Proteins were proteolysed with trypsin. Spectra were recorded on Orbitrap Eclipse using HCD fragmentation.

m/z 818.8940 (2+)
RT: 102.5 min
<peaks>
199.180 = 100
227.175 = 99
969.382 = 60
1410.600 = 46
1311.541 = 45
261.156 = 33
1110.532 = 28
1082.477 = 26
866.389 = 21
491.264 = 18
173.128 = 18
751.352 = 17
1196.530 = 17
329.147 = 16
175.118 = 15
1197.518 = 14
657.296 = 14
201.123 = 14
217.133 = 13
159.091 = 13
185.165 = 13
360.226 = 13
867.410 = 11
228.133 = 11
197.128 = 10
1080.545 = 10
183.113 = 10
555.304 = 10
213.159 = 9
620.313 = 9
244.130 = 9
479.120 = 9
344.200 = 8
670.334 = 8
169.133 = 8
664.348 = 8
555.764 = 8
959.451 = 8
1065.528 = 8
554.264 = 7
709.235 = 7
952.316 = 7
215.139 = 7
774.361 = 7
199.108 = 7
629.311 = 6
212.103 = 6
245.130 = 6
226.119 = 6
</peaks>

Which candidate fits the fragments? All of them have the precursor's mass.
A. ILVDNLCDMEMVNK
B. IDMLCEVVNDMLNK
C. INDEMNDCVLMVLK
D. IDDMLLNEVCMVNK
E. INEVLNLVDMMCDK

Which one? A, ILVDNLCDMEMVNK. Matched ions (b and y): 13 for A, 2 for B, 1 for C, 3 for D and 1 for E.

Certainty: 99%
Peak annotations: {"LV-CO internal": 185.165, "a2": 199.180, "LV internal": 213.159, "b2": 227.175, "NL internal": 228.133, "y2-NH3": 244.130, "y2": 261.156, "VDN internal": 329.147, "y3": 360.226, "y4": 491.264, "b5": 555.304, "y5": 620.313, "y6": 751.352, "y7": 866.389, "y8": 969.382, "y9": 1082.477, "y10": 1196.530, "y11": 1311.541, "y12": 1410.600}